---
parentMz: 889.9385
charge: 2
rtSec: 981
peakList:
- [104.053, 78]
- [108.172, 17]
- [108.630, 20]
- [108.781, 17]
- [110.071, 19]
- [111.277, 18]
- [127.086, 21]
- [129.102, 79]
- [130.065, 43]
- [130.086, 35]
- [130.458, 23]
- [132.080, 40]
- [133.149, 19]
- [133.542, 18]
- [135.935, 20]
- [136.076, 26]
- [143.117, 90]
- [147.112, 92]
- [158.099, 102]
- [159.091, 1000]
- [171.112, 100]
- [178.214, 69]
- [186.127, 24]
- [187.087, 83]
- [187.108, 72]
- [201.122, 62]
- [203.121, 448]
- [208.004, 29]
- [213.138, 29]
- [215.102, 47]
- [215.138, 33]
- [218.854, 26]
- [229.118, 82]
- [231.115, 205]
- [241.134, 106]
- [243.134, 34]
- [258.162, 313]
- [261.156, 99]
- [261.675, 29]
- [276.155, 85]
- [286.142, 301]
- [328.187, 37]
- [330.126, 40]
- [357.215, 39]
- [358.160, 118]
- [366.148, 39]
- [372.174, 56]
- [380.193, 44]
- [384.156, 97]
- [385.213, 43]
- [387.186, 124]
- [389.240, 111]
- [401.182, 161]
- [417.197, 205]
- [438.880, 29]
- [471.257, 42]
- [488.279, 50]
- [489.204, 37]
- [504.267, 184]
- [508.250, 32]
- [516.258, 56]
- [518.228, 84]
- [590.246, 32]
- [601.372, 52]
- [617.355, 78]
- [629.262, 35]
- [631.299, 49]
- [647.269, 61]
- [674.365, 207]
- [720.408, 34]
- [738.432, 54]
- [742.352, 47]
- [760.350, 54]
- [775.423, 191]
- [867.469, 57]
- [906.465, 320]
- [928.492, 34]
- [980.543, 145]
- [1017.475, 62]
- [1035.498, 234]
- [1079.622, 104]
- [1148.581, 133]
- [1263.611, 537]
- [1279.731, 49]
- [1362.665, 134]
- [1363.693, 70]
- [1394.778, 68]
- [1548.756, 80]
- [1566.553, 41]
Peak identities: 159.091: imm W, 1263.611: y11+, 203.121: a2+, 906.465: y8+, 1035.498: y9+, 674.365: y6+, 231.115: b2+, 417.197: b3+, 775.423: y7+, 504.267: y4+, 401.182: internal-WVD, 1362.665: y12+, 1148.581: y10+, 387.186: internal-TGLD, 358.160: internal-DLE, 389.240: y3+, 171.112: internal-GL, 147.112: y1+, 143.117: internal-GL-CO, 276.155: y2+, 229.118: internal-DL, 1548.756: y13+, 129.102: y1-H2O+, 104.053: imm M, 617.355: y5+, 187.108: internal-VD-CO, 201.122: internal-DL-CO, 1017.475: y9-H2O+, 516.258: b4+, 631.299: b5+, 215.102: internal-VD, 489.204: internal-DLEM, 328.187: internal-VDL, 130.086: y1-NH3+, 243.134: internal-LE, 215.138: internal-LE-CO
Peptide call: MVWVDLEMTGLDIEK (confidence 99%)
Formula: C79H127N17O25S2; Calculated mass: 1777.8630 Da; Share of listed intensity explained: 65%; Backbone bonds with an ion: 13 of 14; Measured neutral mass: 1777.862 Da; Order taken from the database: M1-V2

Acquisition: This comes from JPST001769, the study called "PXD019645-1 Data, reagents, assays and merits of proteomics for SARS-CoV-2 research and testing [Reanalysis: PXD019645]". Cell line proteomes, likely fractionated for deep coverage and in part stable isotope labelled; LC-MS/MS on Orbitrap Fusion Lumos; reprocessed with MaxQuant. Proteins were subjected to digestion with trypsin. Acquired on Orbitrap Fusion Lumos.